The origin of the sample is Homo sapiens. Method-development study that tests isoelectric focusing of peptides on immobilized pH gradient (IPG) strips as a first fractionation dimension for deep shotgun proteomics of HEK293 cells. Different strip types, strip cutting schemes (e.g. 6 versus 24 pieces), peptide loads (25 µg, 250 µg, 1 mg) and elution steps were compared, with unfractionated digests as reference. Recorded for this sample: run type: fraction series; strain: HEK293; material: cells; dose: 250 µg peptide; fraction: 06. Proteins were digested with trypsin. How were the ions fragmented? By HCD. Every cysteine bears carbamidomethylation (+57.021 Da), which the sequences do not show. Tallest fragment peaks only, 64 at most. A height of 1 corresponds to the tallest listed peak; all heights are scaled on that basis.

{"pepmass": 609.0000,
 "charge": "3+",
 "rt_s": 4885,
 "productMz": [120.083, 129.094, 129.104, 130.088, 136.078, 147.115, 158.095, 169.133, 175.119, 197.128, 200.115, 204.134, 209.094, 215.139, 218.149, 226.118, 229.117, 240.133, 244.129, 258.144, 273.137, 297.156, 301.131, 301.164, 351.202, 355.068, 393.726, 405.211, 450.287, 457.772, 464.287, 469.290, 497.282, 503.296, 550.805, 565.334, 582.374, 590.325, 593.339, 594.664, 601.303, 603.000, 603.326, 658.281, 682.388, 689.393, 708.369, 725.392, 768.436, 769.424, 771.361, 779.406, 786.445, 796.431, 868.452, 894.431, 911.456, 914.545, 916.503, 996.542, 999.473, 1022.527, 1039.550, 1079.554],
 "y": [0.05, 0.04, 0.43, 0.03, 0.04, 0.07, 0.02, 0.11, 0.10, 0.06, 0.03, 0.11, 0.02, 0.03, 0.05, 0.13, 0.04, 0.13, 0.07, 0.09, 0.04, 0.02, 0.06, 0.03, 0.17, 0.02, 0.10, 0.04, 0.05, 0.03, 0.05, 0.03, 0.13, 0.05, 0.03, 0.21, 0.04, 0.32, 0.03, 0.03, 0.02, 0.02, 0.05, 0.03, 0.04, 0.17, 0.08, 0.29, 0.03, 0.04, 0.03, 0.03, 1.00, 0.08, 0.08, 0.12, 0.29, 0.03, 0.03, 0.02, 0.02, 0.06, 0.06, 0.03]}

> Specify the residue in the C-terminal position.
R, that is, arginine.

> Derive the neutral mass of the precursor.
The expression (m/z − 1.00728) × 3 evaluates to 1823.978 Da.

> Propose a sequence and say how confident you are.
{"[+43.0058]-RTPVIDADKPVSSQLR": 0.99}

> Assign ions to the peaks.
158.095 (y_1-NH3) | 169.133 (int. PV-CO) | 175.119 (y_1) | 197.128 (int. PV) | 200.115 (b_1) | 229.117 (int. ID) | 244.129 (int. DK) | 301.164 (b_2) | 393.726 (y_7++) | 457.772 (y_8++) | 469.290 (a_4) | 497.282 (b_4) | 503.296 (y_4) | 550.805 (y_10++) | 590.325 (y_5) | 593.339 (b_5-NH3) | 603.000 (p-H2O+++) | 603.326 (p-NH3+++) | 689.393 (y_6) | 708.369 (b_6-NH3) | 725.392 (b_6) | 768.436 (y_7-H2O) | 769.424 (y_7-NH3) | 779.406 (b_7-NH3) | 786.445 (y_7) | 796.431 (b_7) | 894.431 (b_8-NH3) | 911.456 (b_8) | 914.545 (y_8) | 1022.527 (b_9-NH3) | 1039.550 (b_9)

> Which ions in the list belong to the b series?
b1, b2, b4, b6, b7, b8 and b9.